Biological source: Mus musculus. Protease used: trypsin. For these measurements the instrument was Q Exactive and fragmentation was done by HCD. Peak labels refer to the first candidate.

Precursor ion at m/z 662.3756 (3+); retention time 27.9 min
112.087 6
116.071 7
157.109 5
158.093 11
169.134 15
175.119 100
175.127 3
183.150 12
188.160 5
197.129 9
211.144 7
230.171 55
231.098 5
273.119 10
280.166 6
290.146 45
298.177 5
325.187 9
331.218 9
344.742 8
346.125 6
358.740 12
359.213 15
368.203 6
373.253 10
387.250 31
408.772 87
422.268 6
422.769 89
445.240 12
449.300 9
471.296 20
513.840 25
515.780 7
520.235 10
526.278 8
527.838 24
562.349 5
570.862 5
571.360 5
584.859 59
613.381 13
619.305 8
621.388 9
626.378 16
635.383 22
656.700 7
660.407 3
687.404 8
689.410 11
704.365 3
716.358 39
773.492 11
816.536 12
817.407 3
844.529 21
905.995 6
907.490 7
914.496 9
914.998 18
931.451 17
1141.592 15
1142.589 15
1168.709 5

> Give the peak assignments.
{"175.119": "y1", "290.146": "y2", "520.235": "y4", "619.305": "y5", "716.358": "y6", "817.407": "y7", "931.451": "y8", "1141.592": "y10", "359.213": "b1", "358.740": "b2^2", "773.492": "b3", "387.250": "b3^2", "844.529": "b4", "422.769": "b4^2", "471.296": "b5^2", "527.838": "b6^2", "1168.709": "b7", "584.859": "b7^2", "635.383": "b8^2", "905.995": "b13^2", "157.109": "y1-H2O", "158.093": "y1-NH3", "273.119": "y2-NH3", "626.378": "b8-H2O^2", "331.218": "a1", "816.536": "a4", "656.700": "prec-NH3^3", "169.134": "internal PV-CO", "183.150": "internal PL-CO", "197.129": "internal PV", "211.144": "internal PL", "231.098": "internal TE", "280.166": "internal TPV-H2O", "298.177": "internal TPV", "325.187": "internal PLN", "346.125": "internal TED", "112.087": "Imm-R-NH3", "230.171": "whole tag", "1142.589": "y10 isotope"}

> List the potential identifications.
[TMT6plex]-EK[TMT6plex]GAPLNTPVTEDR - 99%

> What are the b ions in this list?
b1, b2, b3, b4, b5, b6, b7, b8 and b13.

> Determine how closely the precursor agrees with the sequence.
Referenced to the computed m/z of 662.3738, the error is +2.8 ppm.